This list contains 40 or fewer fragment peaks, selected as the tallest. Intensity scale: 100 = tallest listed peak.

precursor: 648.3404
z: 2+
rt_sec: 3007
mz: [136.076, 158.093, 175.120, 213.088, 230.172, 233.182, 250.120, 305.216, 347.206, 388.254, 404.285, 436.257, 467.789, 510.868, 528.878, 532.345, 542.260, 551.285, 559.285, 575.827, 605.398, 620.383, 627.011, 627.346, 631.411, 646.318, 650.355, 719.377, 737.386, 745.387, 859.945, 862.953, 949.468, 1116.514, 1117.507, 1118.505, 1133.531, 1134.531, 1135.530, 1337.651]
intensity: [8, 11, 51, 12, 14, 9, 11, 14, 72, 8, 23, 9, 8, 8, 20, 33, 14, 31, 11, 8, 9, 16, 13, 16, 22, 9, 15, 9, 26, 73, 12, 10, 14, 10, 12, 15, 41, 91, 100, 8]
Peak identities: 175.120 = y1+, 347.206 = y3+, 559.285 = y5+, 646.318 = y6+, 745.387 = y7+, 436.257 = b1+, 551.285 = b2+, 650.355 = b3+, 737.386 = b4+, 949.468 = b6+, 158.093 = y1-NH3+, 542.260 = y5-NH3+, 719.377 = b4-H2O+, 305.216 = whole tag
Possible peptides:
* [TMTpro]-MDVSPDATR | 90%
Chemical formula: C47[13C]7H91N13[15N]2O19S
Theoretical neutral mass: 1294.6512 Da
Precursor error: +11.6 ppm
Share of listed intensity explained: 40%
Protein: von Willebrand factor (Vwf, Q8CIZ8)
Location: 1528-1536
Observed mass: 1294.666 Da
Order not shown by the fragments: P5-D6, A7-T8

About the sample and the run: Sample: Mus musculus. The proteins had been digested by trypsin. Instrument and fragmentation method: Orbitrap Exploris 480, HCD.